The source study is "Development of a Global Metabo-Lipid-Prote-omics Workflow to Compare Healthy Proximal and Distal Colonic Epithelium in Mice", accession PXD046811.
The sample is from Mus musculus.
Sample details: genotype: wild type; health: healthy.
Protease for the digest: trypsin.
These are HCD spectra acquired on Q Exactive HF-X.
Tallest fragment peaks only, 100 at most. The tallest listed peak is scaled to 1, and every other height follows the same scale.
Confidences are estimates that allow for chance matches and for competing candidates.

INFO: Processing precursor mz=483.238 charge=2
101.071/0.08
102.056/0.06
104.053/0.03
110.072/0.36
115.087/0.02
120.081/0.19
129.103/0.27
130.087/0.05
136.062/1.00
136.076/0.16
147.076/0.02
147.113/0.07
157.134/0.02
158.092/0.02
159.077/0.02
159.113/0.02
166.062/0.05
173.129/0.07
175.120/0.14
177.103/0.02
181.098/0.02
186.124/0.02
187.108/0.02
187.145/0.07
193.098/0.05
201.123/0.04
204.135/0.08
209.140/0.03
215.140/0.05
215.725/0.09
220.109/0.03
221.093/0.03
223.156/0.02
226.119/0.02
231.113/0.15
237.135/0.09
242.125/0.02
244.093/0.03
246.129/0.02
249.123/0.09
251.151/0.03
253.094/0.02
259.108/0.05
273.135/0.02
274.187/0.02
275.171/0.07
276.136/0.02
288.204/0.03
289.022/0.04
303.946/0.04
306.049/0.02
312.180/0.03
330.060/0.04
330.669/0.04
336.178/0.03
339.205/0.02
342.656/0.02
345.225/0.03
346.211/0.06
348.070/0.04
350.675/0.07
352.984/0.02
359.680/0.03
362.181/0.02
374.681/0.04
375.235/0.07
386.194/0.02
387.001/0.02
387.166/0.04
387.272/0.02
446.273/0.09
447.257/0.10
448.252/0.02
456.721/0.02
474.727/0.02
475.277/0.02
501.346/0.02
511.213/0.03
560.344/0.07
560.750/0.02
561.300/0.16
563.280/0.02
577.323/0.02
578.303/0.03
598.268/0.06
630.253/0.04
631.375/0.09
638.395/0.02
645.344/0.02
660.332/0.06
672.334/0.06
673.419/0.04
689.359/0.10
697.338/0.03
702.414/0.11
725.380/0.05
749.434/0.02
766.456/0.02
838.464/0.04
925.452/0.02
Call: EFQDASLR, probability 0.99
Modified residues: none
Calculated monoisotopic mass: 964.4614 Da
Intensity explained: 20%
Bond coverage: 6 of 7
Order not fixed by the main ion series: E1-F2
Marked peaks: 101.071 -> immonium Q, 102.056 -> a(1), 120.081 -> immonium F, 158.092 -> y(1)-NH3, 175.120 -> y(1), 249.123 -> a(2), 259.108 -> b(2)-H2O, 288.204 -> y(2), 336.178 -> y(6)-H2O++, 375.235 -> y(3), 387.166 -> b(3)-H2O, 446.273 -> y(4), 474.727 -> precursor-NH3++, 561.300 -> y(5), 672.334 -> y(6)-NH3, 689.359 -> y(6)